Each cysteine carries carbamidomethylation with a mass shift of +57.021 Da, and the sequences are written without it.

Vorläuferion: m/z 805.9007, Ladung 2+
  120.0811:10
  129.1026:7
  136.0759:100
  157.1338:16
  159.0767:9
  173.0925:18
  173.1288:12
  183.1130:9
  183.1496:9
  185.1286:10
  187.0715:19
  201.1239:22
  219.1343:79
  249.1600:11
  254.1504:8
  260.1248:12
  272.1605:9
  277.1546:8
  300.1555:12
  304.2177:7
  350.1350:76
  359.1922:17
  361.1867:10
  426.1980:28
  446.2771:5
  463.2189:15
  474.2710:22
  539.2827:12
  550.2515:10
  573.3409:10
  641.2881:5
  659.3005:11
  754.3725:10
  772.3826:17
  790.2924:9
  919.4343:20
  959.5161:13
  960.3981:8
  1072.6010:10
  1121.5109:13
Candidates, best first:
1) GEYLSGSQLDALSATV, fairly high
Modifications: none
Molecular formula: C69H111N17O27
Calculated mass: 1609.7835 Da
Precursor mass error: +2.1 ppm
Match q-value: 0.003
Annotation:
m/z 136.0759: Y immonium
m/z 157.1338: int AL-CO
m/z 159.0767: a2
m/z 173.0925: int AT
m/z 185.1286: int AL
m/z 187.0715: b2
m/z 201.1239: y2-H2O
m/z 219.1343: y2
m/z 249.1600: int YL-CO
m/z 260.1248: int SAT
m/z 272.1605: y3-H2O
m/z 277.1546: int YL
m/z 300.1555: int LDA
m/z 350.1350: b3
m/z 359.1922: y4-H2O
m/z 463.2189: b4
m/z 550.2515: b5
m/z 1121.5109: b11

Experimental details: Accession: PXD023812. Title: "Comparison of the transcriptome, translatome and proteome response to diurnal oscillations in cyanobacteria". Sample source (organism): Synechocystis sp. PCC 6803 substr. GT-I. Sample details: strain: PCC 6803 substrain GT-I; material: cells; medium: BG-11; setting: turbidostat photobioreactor, artificial day-night light regime, 7% CO2. Enzyme: trypsin. The fragmentation method was HCD, and the measurements were made on Q Exactive HF.